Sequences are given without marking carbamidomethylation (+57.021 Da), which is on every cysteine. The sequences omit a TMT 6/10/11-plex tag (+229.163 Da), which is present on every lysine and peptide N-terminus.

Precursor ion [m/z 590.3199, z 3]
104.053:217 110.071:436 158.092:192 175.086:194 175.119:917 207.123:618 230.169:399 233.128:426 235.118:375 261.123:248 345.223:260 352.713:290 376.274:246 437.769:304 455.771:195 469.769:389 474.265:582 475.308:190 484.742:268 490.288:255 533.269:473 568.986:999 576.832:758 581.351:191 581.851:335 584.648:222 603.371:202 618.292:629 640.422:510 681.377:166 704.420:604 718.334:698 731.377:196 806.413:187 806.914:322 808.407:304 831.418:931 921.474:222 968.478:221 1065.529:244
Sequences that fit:
1. LM[+15.9949]LTPHLEDEGLR (confidence 0.99)
Modified residues: oxidation on M2 | Mass error: -0.8 ppm | Cleavages seen: 9 of 12 | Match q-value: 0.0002 | Precursor neutral mass: 1767.938 Da | Residues whose order the peaks leave open: L1-M2, E8-D9, G11-L12
Fragment matches:
104.053 217 immonium M
110.071 436 immonium H
158.092 192 y1-NH3
175.086 194 none
175.119 917 y1
207.123 618 internal-PH-CO
230.169 399 tag ion
233.128 426 none
235.118 375 internal-PH
261.123 248 none
345.223 260 y3
352.713 290 none
376.274 246 none
437.769 304 none
455.771 195 none
469.769 389 b6^2
474.265 582 y4
475.308 190 none
484.742 268 y8^2
490.288 255 b2
533.269 473 y9^2
568.986 999 prec-CH4SO^3
576.832 758 none
581.351 191 none
581.851 335 none
584.648 222 prec-NH3^3
603.371 202 b3
618.292 629 none
640.422 510 b4-CH4SO
681.377 166 none
704.420 604 b4
718.334 698 y6
731.377 196 none
806.413 187 none
806.914 322 none
808.407 304 none
831.418 931 y7
921.474 222 none
968.478 221 y8
1065.529 244 y9

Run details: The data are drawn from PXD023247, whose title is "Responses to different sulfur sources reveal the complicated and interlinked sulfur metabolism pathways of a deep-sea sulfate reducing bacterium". Sampled organism(s): Oceanidesulfovibrio marinus. Sample conditions: run type: fraction series; strain: CS1; material: cells. The enzyme used for digestion was trypsin. MS2 spectra: HCD, acquired on Q Exactive Plus.